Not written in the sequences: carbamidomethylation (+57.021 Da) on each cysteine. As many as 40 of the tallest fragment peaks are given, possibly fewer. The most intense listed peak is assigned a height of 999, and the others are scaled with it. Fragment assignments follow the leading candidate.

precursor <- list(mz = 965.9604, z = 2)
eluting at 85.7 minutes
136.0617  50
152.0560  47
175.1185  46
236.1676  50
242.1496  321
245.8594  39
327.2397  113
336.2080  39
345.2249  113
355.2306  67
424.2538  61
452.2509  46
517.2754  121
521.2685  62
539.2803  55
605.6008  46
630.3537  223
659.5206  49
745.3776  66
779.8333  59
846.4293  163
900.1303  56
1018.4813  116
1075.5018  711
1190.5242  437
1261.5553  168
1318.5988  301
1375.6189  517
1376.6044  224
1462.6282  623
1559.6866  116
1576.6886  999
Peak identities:
ion	m/z
y1	175.1185
y3	345.2249
y5	517.2754
y6	630.3537
y7	745.3776
y8	846.4293
y10	1018.4813
y11	1075.5018
y12	1190.5242
y13	1261.5553
y14	1318.5988
y15	1375.6189
y16	1462.6282
y17	1576.6886
b3	242.1496
b4	355.2306
y17-NH3	1559.6866
y17-H2O²⁺	779.8333
b5-NH3	452.2509
b6-NH3	539.2803
a4	327.2397
Possible peptides:
1. AGLINSGGADGGDTDLGDAVR	high, 99%
Chemical formula: C77H127N25O33; Precursor error: +1.8 ppm; Neutral mass: 1929.906 Da; Residues the ladder does not order: A1-L3, G12-D13, G17-D18, A19-V20

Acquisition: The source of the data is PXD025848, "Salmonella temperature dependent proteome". Biological source: Salmonella enterica subsp. enterica serovar Typhimurium str. 14028S. Recorded for this sample: strain: 14028s (NCTC 12023); genotype: wild type; material: whole cell lysate; treatment: growth temperature 20 °C; medium: LB medium. Protein digestion was performed with trypsin. Spectra were acquired on Q Exactive.